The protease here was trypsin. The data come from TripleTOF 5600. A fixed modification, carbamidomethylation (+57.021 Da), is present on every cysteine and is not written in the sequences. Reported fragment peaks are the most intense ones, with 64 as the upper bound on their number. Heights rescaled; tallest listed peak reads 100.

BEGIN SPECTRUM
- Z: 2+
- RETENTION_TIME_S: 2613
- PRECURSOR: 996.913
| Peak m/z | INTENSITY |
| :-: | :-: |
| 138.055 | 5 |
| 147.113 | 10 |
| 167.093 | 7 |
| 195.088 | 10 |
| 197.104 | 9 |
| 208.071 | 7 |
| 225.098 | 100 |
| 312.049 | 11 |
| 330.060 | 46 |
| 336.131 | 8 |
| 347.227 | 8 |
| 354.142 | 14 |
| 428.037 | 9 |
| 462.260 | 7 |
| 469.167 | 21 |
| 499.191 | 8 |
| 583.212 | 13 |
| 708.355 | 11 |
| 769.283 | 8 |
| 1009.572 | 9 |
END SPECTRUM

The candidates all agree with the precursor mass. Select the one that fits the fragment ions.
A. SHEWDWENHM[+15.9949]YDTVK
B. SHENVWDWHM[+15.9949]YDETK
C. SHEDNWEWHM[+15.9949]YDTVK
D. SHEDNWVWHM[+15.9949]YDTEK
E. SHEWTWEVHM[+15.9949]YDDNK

C

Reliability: near certain
Ion assignments:
147.113 → y1
197.104 → a2
225.098 → b2
336.131 → b3-H2O
347.227 → y3
354.142 → b3
462.260 → y4
469.167 → b4
583.212 → b5
708.355 → y6-CH4SO
769.283 → b6